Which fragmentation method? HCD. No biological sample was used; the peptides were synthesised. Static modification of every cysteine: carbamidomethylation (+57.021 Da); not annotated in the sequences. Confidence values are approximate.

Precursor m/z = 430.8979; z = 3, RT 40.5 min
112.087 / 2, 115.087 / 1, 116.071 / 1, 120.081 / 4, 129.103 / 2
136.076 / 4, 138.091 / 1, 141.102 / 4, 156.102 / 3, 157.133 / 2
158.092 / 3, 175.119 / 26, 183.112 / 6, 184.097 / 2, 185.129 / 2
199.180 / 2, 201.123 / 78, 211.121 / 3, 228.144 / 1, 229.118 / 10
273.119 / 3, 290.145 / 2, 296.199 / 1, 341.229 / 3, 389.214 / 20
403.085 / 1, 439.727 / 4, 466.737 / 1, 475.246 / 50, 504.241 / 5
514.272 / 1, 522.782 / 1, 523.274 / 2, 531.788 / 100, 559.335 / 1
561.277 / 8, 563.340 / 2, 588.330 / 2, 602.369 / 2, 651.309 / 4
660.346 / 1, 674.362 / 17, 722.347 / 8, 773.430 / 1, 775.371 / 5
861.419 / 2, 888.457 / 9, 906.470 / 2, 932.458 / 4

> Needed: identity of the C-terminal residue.
R = arginine.

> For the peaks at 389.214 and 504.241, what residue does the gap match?
Difference 115.027, in line with aspartate (D) (residue mass 115.027).

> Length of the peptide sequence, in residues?
The peptide has 11 residues.

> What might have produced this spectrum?
DLIARAFDVDR
Chance of being right: 0.99

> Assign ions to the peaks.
[(175.119, "y1"), (290.145, "y2"), (389.214, "y3"), (504.241, "y4"), (651.309, "y5"), (722.347, "y6"), (439.727, "y7++"), (475.246, "y8++"), (531.788, "y9++"), (588.330, "y10++"), (229.118, "b2"), (158.092, "y1-NH3"), (273.119, "y2-NH3"), (861.419, "y7-NH3"), (932.458, "y8-NH3"), (466.737, "y8-NH3++"), (522.782, "y9-H2O++"), (523.274, "y9-NH3++"), (201.123, "a2"), (157.133, "int IA-CO"), (185.129, "int IA"), (228.144, "int AR"), (341.229, "int IAR"), (112.087, "imm R-NH3"), (120.081, "imm F")]